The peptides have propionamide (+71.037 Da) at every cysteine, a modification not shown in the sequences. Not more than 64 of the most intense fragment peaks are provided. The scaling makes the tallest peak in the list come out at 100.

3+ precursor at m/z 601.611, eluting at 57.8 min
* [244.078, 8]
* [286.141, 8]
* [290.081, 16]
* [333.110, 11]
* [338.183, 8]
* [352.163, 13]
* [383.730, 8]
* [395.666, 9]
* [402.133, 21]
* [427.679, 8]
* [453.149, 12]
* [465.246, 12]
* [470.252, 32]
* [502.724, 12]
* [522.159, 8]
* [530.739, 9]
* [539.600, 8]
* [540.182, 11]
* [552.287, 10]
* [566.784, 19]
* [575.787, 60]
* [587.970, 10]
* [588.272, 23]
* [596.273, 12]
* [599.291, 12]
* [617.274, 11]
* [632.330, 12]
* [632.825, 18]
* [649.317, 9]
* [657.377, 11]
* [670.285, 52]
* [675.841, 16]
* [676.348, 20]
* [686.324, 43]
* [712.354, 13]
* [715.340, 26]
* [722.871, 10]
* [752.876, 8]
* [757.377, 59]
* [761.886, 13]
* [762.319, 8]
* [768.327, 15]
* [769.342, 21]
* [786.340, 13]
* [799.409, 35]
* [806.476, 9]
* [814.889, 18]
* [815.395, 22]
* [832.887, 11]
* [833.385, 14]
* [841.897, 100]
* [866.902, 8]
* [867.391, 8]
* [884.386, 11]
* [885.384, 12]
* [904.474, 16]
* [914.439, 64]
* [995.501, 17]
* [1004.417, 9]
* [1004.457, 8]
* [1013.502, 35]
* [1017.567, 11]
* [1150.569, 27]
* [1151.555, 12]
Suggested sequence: CDYSLHVDISEWHK, 0.99
Modifications: only the fixed ones; Theoretical neutral mass: 1801.8094 Da; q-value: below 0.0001; Source protein: Dihydropyrimidinase-related protein 2 (DPYSL2, Q16555); Organism: Homo sapiens; Observed mass: 1801.811 Da; Residues the ladder does not order: W12-K14
Peak identities:
* [244.078, 8] = unassigned
* [286.141, 8] = unassigned
* [290.081, 16] = b2
* [333.110, 11] = unassigned
* [338.183, 8] = SLH internal
* [352.163, 13] = HVD internal
* [383.730, 8] = unassigned
* [395.666, 9] = b6^2+
* [402.133, 21] = unassigned
* [427.679, 8] = unassigned
* [453.149, 12] = b3
* [465.246, 12] = LHVD internal
* [470.252, 32] = y3
* [502.724, 12] = unassigned
* [522.159, 8] = b4-18
* [530.739, 9] = unassigned
* [539.600, 8] = unassigned
* [540.182, 11] = b4
* [552.287, 10] = unassigned
* [566.784, 19] = y9-18^2+
* [575.787, 60] = y9^2+
* [587.970, 10] = unassigned
* [588.272, 23] = unassigned
* [596.273, 12] = unassigned
* [599.291, 12] = y4
* [617.274, 11] = unassigned
* [632.330, 12] = y10^2+
* [632.825, 18] = unassigned
* [649.317, 9] = unassigned
* [657.377, 11] = unassigned
* [670.285, 52] = unassigned
* [675.841, 16] = y11^2+
* [676.348, 20] = y11^2+ isotope
* [686.324, 43] = y5
* [712.354, 13] = unassigned
* [715.340, 26] = unassigned
* [722.871, 10] = unassigned
* [752.876, 8] = unassigned
* [757.377, 59] = y12^2+
* [761.886, 13] = unassigned
* [762.319, 8] = unassigned
* [768.327, 15] = unassigned
* [769.342, 21] = unassigned
* [786.340, 13] = unassigned
* [799.409, 35] = y6
* [806.476, 9] = unassigned
* [814.889, 18] = y13^2+
* [815.395, 22] = y13^2+ isotope
* [832.887, 11] = unassigned
* [833.385, 14] = unassigned
* [841.897, 100] = unassigned
* [866.902, 8] = unassigned
* [867.391, 8] = unassigned
* [884.386, 11] = unassigned
* [885.384, 12] = unassigned
* [904.474, 16] = unassigned
* [914.439, 64] = y7
* [995.501, 17] = y8-18
* [1004.417, 9] = b8
* [1004.457, 8] = unassigned
* [1013.502, 35] = y8
* [1017.567, 11] = unassigned
* [1150.569, 27] = y9
* [1151.555, 12] = unassigned

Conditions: The sample was taken from Homo sapiens. Sample conditions: material: cerebral cortex; clinical group: Alzheimer disease; extract: sarkosyl-insoluble fraction. Proteins were subjected to digestion with trypsin. Measured on timsTOF Pro.